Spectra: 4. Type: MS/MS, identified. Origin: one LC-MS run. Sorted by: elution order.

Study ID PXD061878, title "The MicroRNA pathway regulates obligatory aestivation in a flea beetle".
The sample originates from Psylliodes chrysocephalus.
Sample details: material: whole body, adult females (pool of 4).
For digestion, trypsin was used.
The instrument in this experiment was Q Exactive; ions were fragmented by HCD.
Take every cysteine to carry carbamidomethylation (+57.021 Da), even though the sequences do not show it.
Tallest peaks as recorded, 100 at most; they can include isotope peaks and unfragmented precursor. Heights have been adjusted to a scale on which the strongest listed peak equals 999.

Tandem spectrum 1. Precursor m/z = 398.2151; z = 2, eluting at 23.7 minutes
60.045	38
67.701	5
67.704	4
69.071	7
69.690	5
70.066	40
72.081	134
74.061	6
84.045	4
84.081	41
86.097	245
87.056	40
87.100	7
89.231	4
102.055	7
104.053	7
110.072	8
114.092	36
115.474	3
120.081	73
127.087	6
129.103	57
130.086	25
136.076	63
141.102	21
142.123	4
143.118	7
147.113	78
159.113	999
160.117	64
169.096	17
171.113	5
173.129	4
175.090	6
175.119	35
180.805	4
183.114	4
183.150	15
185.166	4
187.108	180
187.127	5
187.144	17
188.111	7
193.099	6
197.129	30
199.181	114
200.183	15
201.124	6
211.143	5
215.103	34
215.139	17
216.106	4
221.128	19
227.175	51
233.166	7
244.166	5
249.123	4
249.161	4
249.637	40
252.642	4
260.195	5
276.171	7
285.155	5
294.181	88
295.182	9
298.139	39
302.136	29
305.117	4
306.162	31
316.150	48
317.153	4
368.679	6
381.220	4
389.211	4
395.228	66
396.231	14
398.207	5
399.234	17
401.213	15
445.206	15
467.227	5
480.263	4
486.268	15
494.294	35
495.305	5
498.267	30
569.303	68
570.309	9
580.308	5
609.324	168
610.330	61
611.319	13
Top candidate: SVDVTFK [99%]
Modifications: none; Mass error: -2.2 ppm; Explained intensity: 67%; Residues the ladder does not order: S1-V2
Fragment annotation:
* 147.113 = y1 +K
* 294.181 = y2 +F
* 395.228 = y3 +T
* 494.294 = y4 +V
* 609.324 = y5 +D
* 187.108 = b2 +SV
* 302.136 = b3 +D
* 129.103 = y1-H2O
* 130.086 = y1-NH3
* 276.171 = y2-H2O
* 169.096 = b2-H2O
* 60.045 = a1
* 159.113 = a2
* 389.211 = precursor-H2O++
* 173.129 = internal VT-CO
* 183.114 = internal VT-H2O
* 201.124 = internal VT
* 215.103 = internal VD
* 221.128 = internal TF-CO
* 249.123 = internal TF
* 298.139 = internal DVT-H2O
* 316.150 = internal DVT
* 72.081 = immonium V
* 74.061 = immonium T
* 84.081 = immonium K-NH3
* 120.081 = immonium F
* 160.117 = a2 isotope
* 188.111 = b2 isotope
* 216.106 = internal VD isotope
* 295.182 = y2 isotope
* 317.153 = internal DVT isotope
* 396.231 = y3 isotope
* 610.330 = y5 isotope

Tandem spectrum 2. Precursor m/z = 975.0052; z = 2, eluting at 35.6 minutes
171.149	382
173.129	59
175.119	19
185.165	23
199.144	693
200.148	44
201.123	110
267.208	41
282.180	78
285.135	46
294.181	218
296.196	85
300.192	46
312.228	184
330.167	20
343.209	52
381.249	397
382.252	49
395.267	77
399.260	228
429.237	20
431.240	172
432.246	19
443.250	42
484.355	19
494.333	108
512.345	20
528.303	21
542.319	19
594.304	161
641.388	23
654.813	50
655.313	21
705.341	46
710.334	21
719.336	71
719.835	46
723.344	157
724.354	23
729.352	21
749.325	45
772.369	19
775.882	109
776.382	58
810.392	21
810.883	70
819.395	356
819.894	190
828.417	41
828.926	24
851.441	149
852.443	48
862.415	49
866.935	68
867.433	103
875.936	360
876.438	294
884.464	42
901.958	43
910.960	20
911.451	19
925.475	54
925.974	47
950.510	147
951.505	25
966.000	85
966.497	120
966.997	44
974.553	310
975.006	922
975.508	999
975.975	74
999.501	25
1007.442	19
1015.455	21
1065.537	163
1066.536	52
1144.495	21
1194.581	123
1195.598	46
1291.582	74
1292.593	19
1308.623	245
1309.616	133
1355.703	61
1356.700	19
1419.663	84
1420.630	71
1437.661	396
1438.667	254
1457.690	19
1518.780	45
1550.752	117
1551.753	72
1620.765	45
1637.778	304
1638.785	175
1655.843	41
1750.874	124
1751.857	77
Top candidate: VVISIENEDVKEYHFK [99%]
Modifications: none; Mass error: +0.8 ppm; Explained intensity: 89%; Residues the ladder does not order: none
Fragment annotation:
* 294.181 = y2 +FK
* 431.240 = y3 +H
* 594.304 = y4 +Y
* 723.344 = y5 +E
* 851.441 = y6 +K
* 950.510 = y7 +V
* 1065.537 = y8 +D
* 1194.581 = y9 +E
* 1308.623 = y10 +N
* 654.813 = y10++
* 1437.661 = y11 +E
* 719.336 = y11++
* 1550.752 = y12 +I
* 775.882 = y12++
* 1637.778 = y13 +S
* 819.395 = y13++
* 1750.874 = y14 +I
* 875.936 = y14++
* 925.475 = y15++ +V
* 199.144 = b2 +VV
* 312.228 = b3 +I
* 399.260 = b4 +S
* 512.345 = b5 +I
* 641.388 = b6 +E
* 884.464 = b8 +NE
* 999.501 = b9 +D
* 1355.703 = b12 +VKE
* 1518.780 = b13 +Y
* 1655.843 = b14 +H
* 828.417 = b14++
* 901.958 = b15++ +F
* 705.341 = y5-H2O
* 1419.663 = y11-H2O
* 1420.630 = y11-NH3
* 710.334 = y11-H2O++
* 1620.765 = y13-NH3
* 810.392 = y13-H2O++
* 810.883 = y13-NH3++
* 866.935 = y14-H2O++
* 381.249 = b4-H2O
* 494.333 = b5-H2O
* 171.149 = a2
* 966.000 = precursor-H2O++
* 966.497 = precursor-NH3++
* 975.006 = precursor++
* 173.129 = internal IS-CO
* 201.123 = internal IS
* 282.180 = internal VIS-H2O
* 285.135 = internal HF
* 300.192 = internal VIS
* 330.167 = internal SIE
* 443.250 = internal ISIE
* 200.148 = b2 isotope
* 382.252 = b4-H2O isotope
* 432.246 = y3 isotope
* 655.313 = y10++ isotope
* 719.835 = y11++ isotope
* 776.382 = y12++ isotope
* 819.894 = y13++ isotope
* 828.926 = b14++ isotope
* 852.443 = y6 isotope
* 867.433 = y14-H2O++ isotope
* 876.438 = y14++ isotope
* 925.974 = y15++ isotope
* 951.505 = y7 isotope
* 966.997 = precursor-NH3++ isotope
* 975.508 = precursor++ isotope
* 1066.536 = y8 isotope
* 1309.616 = y10 isotope
* 1356.700 = b12 isotope
* 1438.667 = y11 isotope
* 1551.753 = y12 isotope
* 1638.785 = y13 isotope

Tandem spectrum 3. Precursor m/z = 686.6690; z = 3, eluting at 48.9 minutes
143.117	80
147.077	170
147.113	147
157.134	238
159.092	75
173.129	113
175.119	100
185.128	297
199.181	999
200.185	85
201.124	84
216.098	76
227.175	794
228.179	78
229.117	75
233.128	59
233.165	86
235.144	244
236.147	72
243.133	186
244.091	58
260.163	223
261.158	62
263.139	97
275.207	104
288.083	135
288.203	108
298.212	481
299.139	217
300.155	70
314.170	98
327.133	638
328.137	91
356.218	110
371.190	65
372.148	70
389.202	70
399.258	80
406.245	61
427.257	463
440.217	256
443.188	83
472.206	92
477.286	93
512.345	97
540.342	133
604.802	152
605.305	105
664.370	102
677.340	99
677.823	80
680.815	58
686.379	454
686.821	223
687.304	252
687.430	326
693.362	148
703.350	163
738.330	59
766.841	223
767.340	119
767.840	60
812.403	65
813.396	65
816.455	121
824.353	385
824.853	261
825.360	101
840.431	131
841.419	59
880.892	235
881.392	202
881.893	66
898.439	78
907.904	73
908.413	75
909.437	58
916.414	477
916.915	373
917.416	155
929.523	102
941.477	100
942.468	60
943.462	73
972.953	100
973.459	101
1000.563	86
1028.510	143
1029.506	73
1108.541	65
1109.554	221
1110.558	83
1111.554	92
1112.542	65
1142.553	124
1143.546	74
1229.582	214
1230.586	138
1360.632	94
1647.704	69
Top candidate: ILALDGDMSNSTFSEAMKK [99%]
Modifications: none; Mass error: +2.1 ppm; Explained intensity: 52%; Residues the ladder does not order: S14-E15
Fragment annotation:
* 147.113 = y1 +K
* 275.207 = y2 +K
* 406.245 = y3 +M
* 477.286 = y4 +A
* 693.362 = y6 +SE
* 840.431 = y7 +F
* 941.477 = y8 +T
* 1028.510 = y9 +S
* 1142.553 = y10 +N
* 1229.582 = y11 +S
* 1360.632 = y12 +M
* 680.815 = y12++
* 738.330 = y13++ +D
* 766.841 = y14++ +G
* 1647.704 = y15 +D
* 824.353 = y15++
* 880.892 = y16++ +L
* 916.414 = y17++ +A
* 972.953 = y18++ +L
* 227.175 = b2 +IL
* 298.212 = b3 +A
* 907.904 = y17-NH3++
* 898.439 = b9-H2O
* 199.181 = a2
* 157.134 = internal LA-CO
* 185.128 = internal LA
* 201.124 = internal LD-CO
* 229.117 = internal LD
* 288.083 = internal DGD
* 300.155 = internal ALD
* 200.185 = a2 isotope
* 228.179 = b2 isotope
* 767.340 = y14++ isotope
* 767.840 = y14++ 2nd isotope
* 824.853 = y15++ isotope
* 825.360 = y15++ 2nd isotope
* 881.392 = y16++ isotope
* 881.893 = y16++ 2nd isotope
* 908.413 = y17-NH3++ isotope
* 916.915 = y17++ isotope
* 917.416 = y17++ 2nd isotope
* 973.459 = y18++ isotope
* 1029.506 = y9 isotope
* 1230.586 = y11 isotope

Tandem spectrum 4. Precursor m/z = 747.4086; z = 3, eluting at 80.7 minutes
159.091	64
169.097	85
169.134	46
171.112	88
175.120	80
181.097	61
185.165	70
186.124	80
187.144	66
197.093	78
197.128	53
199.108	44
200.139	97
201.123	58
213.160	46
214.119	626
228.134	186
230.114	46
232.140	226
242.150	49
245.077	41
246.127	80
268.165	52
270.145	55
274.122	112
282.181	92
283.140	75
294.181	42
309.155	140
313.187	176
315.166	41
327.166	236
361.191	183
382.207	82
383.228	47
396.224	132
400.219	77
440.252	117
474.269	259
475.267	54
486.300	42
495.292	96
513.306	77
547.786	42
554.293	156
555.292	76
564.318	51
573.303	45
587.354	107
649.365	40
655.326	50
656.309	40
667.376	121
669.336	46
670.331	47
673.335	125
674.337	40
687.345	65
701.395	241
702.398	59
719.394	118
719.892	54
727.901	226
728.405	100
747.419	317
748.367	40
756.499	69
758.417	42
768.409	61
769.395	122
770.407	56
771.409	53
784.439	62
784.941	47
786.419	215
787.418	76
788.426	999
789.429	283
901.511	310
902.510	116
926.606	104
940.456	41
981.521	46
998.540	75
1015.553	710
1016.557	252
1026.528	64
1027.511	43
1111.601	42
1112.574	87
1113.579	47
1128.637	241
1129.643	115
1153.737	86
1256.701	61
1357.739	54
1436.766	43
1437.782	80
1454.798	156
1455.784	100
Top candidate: VNVSLCLPTQINISNLIEGR [99%]
Modifications: only the fixed ones; Mass error: +2.0 ppm; Explained intensity: 77%; Residues the ladder does not order: V1-N2
Fragment annotation:
* 175.120 = y1 +R
* 232.140 = y2 +G
* 181.097 = y3++ +E
* 474.269 = y4 +I
* 587.354 = y5 +L
* 294.181 = y5++
* 701.395 = y6 +N
* 788.426 = y7 +S
* 901.511 = y8 +I
* 1015.553 = y9 +N
* 1128.637 = y10 +I
* 1256.701 = y11 +Q
* 1357.739 = y12 +T
* 1454.798 = y13 +P
* 727.901 = y13++
* 784.439 = y14++ +L
* 214.119 = b2 +VN
* 313.187 = b3 +V
* 400.219 = b4 +S
* 513.306 = b5 +L
* 673.335 = b6 +C
* 786.419 = b7 +L
* 1112.574 = b10 +PTQ
* 1111.601 = y10-NH3
* 1437.782 = y13-NH3
* 719.394 = y13-NH3++
* 197.093 = b2-NH3
* 382.207 = b4-H2O
* 495.292 = b5-H2O
* 655.326 = b6-H2O
* 656.309 = b6-NH3
* 768.409 = b7-H2O
* 769.395 = b7-NH3
* 186.124 = a2
* 171.112 = internal PT-CO
* 199.108 = internal PT
* 200.139 = internal IN-CO
* 201.123 = internal SL
* 228.134 = internal IN
* 230.114 = internal TQ
* 242.150 = internal QI
* 246.127 = internal LC-CO
* 274.122 = internal LC
* 309.155 = internal PTQ-H2O
* 315.166 = internal NIS
* 327.166 = internal PTQ
* 440.252 = internal LPTQ
* 554.293 = internal PTQIN
* 667.376 = internal PTQINI
* 555.292 = internal PTQIN isotope
* 674.337 = b6 isotope
* 702.398 = y6 isotope
* 719.892 = y13-NH3++ isotope
* 728.405 = y13++ isotope
* 784.941 = y14++ isotope
* 787.418 = b7 isotope
* 789.429 = y7 isotope
* 902.510 = y8 isotope
* 1016.557 = y9 isotope
* 1113.579 = b10 isotope
* 1129.643 = y10 isotope